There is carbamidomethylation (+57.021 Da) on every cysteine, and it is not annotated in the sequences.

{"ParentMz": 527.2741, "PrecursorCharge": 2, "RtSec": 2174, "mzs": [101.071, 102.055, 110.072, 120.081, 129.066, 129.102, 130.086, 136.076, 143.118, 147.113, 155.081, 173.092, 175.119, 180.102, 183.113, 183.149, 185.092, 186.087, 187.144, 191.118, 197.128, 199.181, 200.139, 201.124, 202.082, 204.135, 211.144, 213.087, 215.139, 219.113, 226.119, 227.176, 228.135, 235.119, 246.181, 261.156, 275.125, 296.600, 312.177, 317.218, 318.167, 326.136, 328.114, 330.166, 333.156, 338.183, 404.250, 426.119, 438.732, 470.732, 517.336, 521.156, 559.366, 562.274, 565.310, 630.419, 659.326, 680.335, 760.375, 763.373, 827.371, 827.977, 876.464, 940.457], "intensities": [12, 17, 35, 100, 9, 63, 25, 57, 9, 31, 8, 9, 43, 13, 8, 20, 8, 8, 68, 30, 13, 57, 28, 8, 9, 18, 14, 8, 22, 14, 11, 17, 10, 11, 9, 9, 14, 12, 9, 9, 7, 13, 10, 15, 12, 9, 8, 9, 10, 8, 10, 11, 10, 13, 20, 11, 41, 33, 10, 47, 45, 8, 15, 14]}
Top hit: ILM[+15.9949]DNLYR (0.99)
Modifications: oxidation on M3 | Elemental formula: C46H76N12O14S | Calculated monoisotopic mass: 1052.5325 Da | Precursor mass error: +1.1 ppm | Share of listed intensity explained: 29% | Bonds covered: 6 of 7 | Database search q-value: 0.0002 | Species: Mus musculus | Measured neutral mass: 1052.534 Da
Assigned peaks: {"136.076": "imm Y", "175.119": "y1", "199.181": "a2", "227.176": "b2", "338.183": "y2", "438.732": "y7-CH4SO++", "470.732": "y7++", "565.310": "y4", "680.335": "y5", "763.373": "y6-CH4SO", "827.371": "y6", "940.457": "y7"}

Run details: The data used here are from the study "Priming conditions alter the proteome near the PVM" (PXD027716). Organism(s): Mus musculus. Conditions of this sample: strain: T. gondii ME49 expressing GFP and luciferase; material: bone marrow-derived dendritic cells; treatment: Toxoplasma gondii infection; time: 2 h post-infection. Enzyme: trypsin. MS/MS on Q Exactive HF, fragmentation by HCD.